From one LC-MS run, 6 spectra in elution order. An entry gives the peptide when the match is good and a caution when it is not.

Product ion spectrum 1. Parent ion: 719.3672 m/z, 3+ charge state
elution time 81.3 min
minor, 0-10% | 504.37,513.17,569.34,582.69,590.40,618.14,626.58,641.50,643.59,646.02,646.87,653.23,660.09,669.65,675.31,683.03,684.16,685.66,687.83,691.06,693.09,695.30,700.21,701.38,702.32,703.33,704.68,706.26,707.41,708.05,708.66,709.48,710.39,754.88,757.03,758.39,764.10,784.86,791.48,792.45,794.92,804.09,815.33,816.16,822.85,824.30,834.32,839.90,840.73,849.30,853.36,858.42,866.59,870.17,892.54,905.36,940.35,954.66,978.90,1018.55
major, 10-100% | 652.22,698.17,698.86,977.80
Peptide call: LNK(cm)DDPIGNINLAMEIAEK (prob. 0.30)
Precursor neutral mass: 2155.080 Da
Labelled peaks: y12++ = 652.22, y7 = 791.48, y9 = 1018.55, y7 isotope = 792.45

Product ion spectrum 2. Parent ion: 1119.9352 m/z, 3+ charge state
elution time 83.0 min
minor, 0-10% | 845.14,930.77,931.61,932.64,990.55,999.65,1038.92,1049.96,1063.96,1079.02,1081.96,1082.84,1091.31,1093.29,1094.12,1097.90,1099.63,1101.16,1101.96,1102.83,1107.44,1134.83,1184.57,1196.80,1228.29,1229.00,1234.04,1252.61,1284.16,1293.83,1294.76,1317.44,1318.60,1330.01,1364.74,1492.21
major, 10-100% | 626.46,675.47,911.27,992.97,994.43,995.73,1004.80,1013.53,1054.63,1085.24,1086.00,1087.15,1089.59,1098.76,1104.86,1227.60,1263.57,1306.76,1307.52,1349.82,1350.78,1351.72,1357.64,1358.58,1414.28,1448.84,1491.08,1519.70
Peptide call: YGVGPGITSASVVAN(deam)YPFKVPGPPGTPQVTAVTK (prob. 0.65) / YGVGPGITSASVVANYPFKVPGPPGTPQ(deam)VTAVTK (prob. 0.10) / YGVGPGITSASVVANYPFKVPGPPGTPQVTAVTK as its M+1 isotope (prob. 0.05)
Source protein: Titin (Ttn, A2ASS6); Location: 23028-23061; Precursor neutral mass: 3356.784 Da
Labelled peaks for the first candidate: y27++ = 1357.64, y14 = 1349.82, y14 isotope = 1350.78, y30++ = 1491.08, y31+++ = 1013.53, b20++ = 1004.80, y14++ = 675.47, y26++ = 1307.52, y18++ = 911.27, y11 = 1098.76, y25++ = 1263.57, b27++ = 1306.76, y28++ = 1414.28, y19++ = 992.97, y31++ or b16-H2O = 1519.70, y15 = 1448.84, b7-H2O = 626.46, b12 = 1089.59, y11 isotope = 1099.63, y24++ = 1228.29, y20++ = 1049.96, y13 = 1252.61, y23++ = 1184.57, b11 = 990.55

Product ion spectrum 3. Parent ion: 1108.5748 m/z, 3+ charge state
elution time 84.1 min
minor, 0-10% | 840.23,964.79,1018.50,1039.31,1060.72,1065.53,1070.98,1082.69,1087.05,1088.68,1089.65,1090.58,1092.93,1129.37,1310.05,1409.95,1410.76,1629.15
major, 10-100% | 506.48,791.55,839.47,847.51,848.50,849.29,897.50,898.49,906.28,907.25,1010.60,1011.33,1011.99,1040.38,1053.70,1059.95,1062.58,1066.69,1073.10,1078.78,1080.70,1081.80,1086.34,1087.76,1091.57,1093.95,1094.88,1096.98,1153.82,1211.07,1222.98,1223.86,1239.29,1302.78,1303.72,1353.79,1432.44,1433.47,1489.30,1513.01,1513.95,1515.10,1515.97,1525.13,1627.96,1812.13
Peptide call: HRPDLIDYSKLNKDDPIGN(deam)INLAMEIAEK (prob. 0.75) / HRPDLIDYSKLN(deam)KDDPIGNINLAMEIAEK (prob. 0.15)
These differ only in where the modification sits.
Source protein: Alpha-actinin-2 (Actn2, Q9JI91); Location: 193-221; Precursor neutral mass: 3322.703 Da
Labelled peaks for the first candidate: b15++ = 906.28, y22++ = 1239.29, b7 = 847.51, b23++ = 1302.78, b17++ or y27+++ = 1011.33, y27++ or b27-H2O++ = 1515.97, y7 = 791.55, b26++ = 1489.30, b20++ = 1153.82, b27++ = 1525.13, b4 = 506.48, b8 = 1010.60, b21++ = 1211.07, y9 = 1018.50, y25++ = 1409.95

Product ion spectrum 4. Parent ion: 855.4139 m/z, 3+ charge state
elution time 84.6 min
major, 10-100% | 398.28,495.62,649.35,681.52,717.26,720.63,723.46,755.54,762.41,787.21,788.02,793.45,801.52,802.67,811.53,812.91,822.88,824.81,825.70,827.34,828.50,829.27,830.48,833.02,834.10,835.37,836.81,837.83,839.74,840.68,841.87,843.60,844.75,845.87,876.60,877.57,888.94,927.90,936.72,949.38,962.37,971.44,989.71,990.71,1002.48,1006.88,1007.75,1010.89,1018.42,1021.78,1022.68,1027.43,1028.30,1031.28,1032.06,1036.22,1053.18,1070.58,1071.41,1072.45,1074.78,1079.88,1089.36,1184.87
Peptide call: EGNDLYHEMIESGVINLKDATSK as its M+1 isotope (prob. 0.40) / EGNDLYHEMIESGVIN(deam)LKDATSK (prob. 0.05) / EGN(deam)DLYHEMIESGVINLKDATSK (prob. 0.05)
Precursor neutral mass: 2563.220 Da (M+1 peak)
Labelled peaks for the first candidate: y18++ = 1018.42, y17++ = 936.72, y9 = 989.71, y8 = 876.60, b19++ = 1079.88, y9++ = 495.62, y7 = 762.41, y8 isotope = 877.57, y6 = 649.35, b4-H2O = 398.28, y13++ = 681.52, y19++ = 1074.78, y9 isotope = 990.71

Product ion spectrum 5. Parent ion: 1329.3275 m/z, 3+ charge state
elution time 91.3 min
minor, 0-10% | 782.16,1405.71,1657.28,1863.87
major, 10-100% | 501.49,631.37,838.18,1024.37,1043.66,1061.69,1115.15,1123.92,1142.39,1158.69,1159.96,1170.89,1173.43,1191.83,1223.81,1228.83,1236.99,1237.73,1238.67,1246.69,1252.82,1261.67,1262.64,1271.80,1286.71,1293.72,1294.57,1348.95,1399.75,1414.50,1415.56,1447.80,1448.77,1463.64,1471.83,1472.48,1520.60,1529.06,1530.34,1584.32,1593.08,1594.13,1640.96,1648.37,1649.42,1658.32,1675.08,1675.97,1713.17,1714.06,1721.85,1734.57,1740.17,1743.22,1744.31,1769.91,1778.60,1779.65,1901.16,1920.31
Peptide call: MVSLLQEKNDLQLQVQAEQDN(deam)LADAEERC(cam)DQLIK (prob. 0.50) / MVSLLQEKNDLQLQVQAEQ(deam)DNLADAEERC(cam)DQLIK (prob. 0.20) / MVSLLQEKNDLQLQVQ(deam)AEQDNLADAEERC(cam)DQLIK (prob. 0.05)
These differ only in where the modification sits.
Precursor neutral mass: 3984.961 Da
Labelled peaks for the first candidate: y26++ = 1529.06, y10 = 1261.67, b30++ = 1743.22, y24++ = 1414.50, y20++ = 1173.43, y32+++ = 1252.82, b10 = 1158.69, y10++ = 631.37, y21-H2O++ = 1228.83, y31+++ = 1223.81, y30++ = 1778.60, y10 isotope = 1262.64, y17++ = 1024.37, y22++ = 1294.57, y8 = 1061.69, y25++ = 1472.48, b14 = 1640.96, y4 = 501.49, y12 = 1447.80, b11 = 1271.80, y12 isotope = 1448.77, b9 = 1043.66, y21++ = 1237.73, b12 = 1399.75, y19-H2O++ = 1115.15, b15 = 1740.17, b30-H2O++ = 1734.57, b32++ = 1863.87

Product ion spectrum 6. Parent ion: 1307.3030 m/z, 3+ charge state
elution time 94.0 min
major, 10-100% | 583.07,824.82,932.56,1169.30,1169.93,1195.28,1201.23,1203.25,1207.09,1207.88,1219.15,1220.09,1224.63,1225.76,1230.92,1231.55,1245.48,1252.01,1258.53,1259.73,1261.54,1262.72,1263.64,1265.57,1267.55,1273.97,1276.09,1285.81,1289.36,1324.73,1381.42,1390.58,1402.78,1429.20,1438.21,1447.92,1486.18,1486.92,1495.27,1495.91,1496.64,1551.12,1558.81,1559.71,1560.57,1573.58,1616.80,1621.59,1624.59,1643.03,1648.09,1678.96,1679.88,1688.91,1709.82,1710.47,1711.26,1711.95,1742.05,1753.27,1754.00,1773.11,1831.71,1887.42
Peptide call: MVALMQEKNDLQLQVQSEADSLADAEERC(cam)DQLIK as its M+1 isotope (prob. 0.40) / MVALMQEKNDLQ(deam)LQVQSEADSLADAEERC(cam)DQLIK (prob. 0.25) / MVALMQEKNDLQLQVQ(deam)SEADSLADAEERC(cam)DQLIK (prob. 0.05) / MVALMQEKN(deam)DLQLQVQSEADSLADAEERC(cam)DQLIK (prob. 0.05)
Precursor neutral mass: 3918.887 Da (M+1 peak)
Labelled peaks for the first candidate: y30++ = 1753.27, b30++ = 1709.82, b33+++ = 1258.53, y10 = 1261.54, y10 isotope = 1262.72, y27++ = 1558.81, y12 = 1447.92, y21++ = 1203.25, b13-H2O = 1496.64, y7 = 932.56, b15 = 1742.05

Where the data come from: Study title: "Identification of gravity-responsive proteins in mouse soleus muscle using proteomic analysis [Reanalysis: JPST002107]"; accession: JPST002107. Source species: Mus musculus. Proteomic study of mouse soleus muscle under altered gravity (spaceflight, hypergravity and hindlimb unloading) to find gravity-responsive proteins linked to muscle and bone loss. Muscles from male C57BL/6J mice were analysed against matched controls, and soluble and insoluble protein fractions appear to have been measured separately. The enzyme used for digestion was trypsin. Setup: LTQ Orbitrap Elite, CID. Expect fragment mass errors of up to 0.5 m/z.